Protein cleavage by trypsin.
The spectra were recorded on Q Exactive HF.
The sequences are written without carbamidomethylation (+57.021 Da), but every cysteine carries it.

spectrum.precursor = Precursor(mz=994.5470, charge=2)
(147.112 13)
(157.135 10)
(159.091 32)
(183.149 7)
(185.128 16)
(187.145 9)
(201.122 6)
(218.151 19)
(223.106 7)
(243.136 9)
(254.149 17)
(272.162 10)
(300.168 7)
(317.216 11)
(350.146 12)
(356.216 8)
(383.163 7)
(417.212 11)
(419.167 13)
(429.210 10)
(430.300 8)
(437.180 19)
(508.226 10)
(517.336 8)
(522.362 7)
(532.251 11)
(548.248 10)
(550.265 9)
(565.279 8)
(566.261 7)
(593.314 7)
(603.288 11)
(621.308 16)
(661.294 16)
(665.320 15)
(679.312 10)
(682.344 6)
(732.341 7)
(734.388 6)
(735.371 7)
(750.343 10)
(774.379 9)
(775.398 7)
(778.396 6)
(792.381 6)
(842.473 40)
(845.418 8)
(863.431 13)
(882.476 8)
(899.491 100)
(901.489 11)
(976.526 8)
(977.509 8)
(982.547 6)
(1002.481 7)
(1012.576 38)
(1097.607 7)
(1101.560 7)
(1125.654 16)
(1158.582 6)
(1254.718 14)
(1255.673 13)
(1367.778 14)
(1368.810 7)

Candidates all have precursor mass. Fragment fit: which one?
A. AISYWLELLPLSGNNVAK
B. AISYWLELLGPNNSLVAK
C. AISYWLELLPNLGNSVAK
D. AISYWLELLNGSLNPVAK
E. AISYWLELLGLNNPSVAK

B: AISYWLELLGPNNSLVAK.

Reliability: 99%
Annotated peaks: 147.112: y1, 157.135: a2, 159.091: imm. W, 185.128: b2, 201.122: y2-NH3, 218.151: y2, 243.136: internal-LE, 254.149: b3-H2O, 272.162: b3, 317.216: y3, 356.216: internal-LEL, 417.212: b4-H2O, 429.210: internal-NNSL, 430.300: y4, 437.180: internal-SYW, 517.336: y5, 550.265: internal-ISYW, 603.288: b5-H2O, 621.308: b5, 734.388: b6, 842.473: y8, 845.418: b7-H2O, 863.431: b7, 882.476: y9-NH3, 899.491: y9, 976.526: b8, 1012.576: y10, 1125.654: y11, 1254.718: y12, 1367.778: y13